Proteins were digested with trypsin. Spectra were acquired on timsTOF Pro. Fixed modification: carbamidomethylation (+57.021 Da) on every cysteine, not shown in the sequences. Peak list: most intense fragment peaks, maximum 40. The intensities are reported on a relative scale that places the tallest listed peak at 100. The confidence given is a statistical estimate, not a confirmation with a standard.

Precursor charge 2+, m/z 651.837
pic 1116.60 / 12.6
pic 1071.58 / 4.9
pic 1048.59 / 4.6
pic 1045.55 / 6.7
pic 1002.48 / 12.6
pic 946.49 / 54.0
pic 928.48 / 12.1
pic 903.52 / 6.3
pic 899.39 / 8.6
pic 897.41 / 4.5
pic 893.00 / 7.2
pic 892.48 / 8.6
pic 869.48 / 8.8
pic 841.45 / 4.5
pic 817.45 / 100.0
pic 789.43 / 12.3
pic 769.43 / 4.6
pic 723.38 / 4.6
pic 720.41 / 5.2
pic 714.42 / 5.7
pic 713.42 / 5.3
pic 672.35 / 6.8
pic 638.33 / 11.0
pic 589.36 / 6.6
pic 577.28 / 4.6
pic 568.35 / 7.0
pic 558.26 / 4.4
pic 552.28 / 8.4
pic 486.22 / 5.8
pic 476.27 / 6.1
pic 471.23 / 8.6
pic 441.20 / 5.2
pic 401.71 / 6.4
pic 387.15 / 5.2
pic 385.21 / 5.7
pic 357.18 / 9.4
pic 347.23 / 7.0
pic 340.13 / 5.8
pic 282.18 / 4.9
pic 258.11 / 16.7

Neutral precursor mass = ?
Taking the proton mass 1.00728 off the m/z and then multiplying by 2 gives 1301.659 Da.

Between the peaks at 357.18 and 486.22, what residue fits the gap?
Spacing 129.04 -> glutamate (E), residue mass 129.04.

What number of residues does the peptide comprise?
A total of 12 residues.

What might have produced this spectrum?
1. GEAVEPMLESLK	99%

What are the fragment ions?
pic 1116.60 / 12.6 [y10]
pic 1071.58 / 4.9 [none]
pic 1048.59 / 4.6 [none]
pic 1045.55 / 6.7 [y9]
pic 1002.48 / 12.6 [none]
pic 946.49 / 54.0 [y8]
pic 928.48 / 12.1 [y8-H2O]
pic 903.52 / 6.3 [none]
pic 899.39 / 8.6 [none]
pic 897.41 / 4.5 [none]
pic 893.00 / 7.2 [none]
pic 892.48 / 8.6 [none]
pic 869.48 / 8.8 [none]
pic 841.45 / 4.5 [none]
pic 817.45 / 100.0 [y7]
pic 789.43 / 12.3 [none]
pic 769.43 / 4.6 [none]
pic 723.38 / 4.6 [none]
pic 720.41 / 5.2 [none]
pic 714.42 / 5.7 [none]
pic 713.42 / 5.3 [none]
pic 672.35 / 6.8 [none]
pic 638.33 / 11.0 [none]
pic 589.36 / 6.6 [y5]
pic 577.28 / 4.6 [none]
pic 568.35 / 7.0 [none]
pic 558.26 / 4.4 [int. PMLES]
pic 552.28 / 8.4 [none]
pic 486.22 / 5.8 [b5]
pic 476.27 / 6.1 [y4]
pic 471.23 / 8.6 [int. EPML]
pic 441.20 / 5.2 [none]
pic 401.71 / 6.4 [none]
pic 387.15 / 5.2 [none]
pic 385.21 / 5.7 [none]
pic 357.18 / 9.4 [b4]
pic 347.23 / 7.0 [y3]
pic 340.13 / 5.8 [none]
pic 282.18 / 4.9 [none]
pic 258.11 / 16.7 [b3]

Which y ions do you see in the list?
y3, y4, y5, y7, y8, y9 and y10.

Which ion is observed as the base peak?
The ion at m/z 817.45 is y7, corresponding to the last 7 residues (PMLESLK), charge 1+.

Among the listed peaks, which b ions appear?
b3, b4 and b5.

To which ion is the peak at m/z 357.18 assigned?
It is b4 at m/z 357.18: the first 4 residues (GEAV), charge 1+.